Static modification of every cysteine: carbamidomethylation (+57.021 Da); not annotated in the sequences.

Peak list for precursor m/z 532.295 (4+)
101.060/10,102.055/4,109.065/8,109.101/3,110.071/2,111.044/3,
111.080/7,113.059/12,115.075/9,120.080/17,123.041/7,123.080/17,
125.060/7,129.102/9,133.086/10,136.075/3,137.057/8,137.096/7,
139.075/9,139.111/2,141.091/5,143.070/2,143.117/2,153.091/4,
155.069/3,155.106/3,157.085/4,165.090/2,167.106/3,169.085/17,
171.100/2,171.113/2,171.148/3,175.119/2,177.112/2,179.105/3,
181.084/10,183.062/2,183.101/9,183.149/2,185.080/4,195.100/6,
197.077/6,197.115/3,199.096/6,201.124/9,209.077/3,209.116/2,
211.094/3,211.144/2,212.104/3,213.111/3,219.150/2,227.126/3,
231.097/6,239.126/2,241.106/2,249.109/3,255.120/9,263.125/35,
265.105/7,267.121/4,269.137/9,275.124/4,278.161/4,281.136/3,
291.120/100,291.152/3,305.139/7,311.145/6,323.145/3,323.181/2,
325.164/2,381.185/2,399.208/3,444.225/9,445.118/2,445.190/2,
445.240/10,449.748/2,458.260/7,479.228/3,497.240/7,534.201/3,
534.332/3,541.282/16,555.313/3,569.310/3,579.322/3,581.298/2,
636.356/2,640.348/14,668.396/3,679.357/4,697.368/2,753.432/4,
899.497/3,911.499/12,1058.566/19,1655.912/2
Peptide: TKDLPITEAVFSALVTGHAR (confidence 99%)
Modifications: none | Formula: C95H156N26O29 | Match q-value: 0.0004 | Protein match: Leucine-rich PPR motif-containing protein, mitochondrial (Lrpprc, Q6PB66) | Neutral mass: 2125.151 Da | Order not shown by the fragments: T1-L4, S12-A13, T16-A19
What each peak is:
102.055: immonium E
110.071: immonium H
120.080: immonium F
175.119: y1
278.161: b5²⁺
449.748: b8²⁺
458.260: b4
541.282: y5
555.313: b5
579.322: y11²⁺
640.348: y6
668.396: b6
679.357: y13²⁺
753.432: y7
911.499: y9
1058.566: y10

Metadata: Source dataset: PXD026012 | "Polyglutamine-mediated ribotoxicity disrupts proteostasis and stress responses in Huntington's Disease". Organisms in this study: Homo sapiens and Mus musculus. Conditions of this sample: method: HCD, Orbitrap MS/MS peak list (MaxQuant). Protein digestion was performed with trypsin. The peak lists were processed by MaxQuant, which moves fragments of known charge to their 1+ m/z.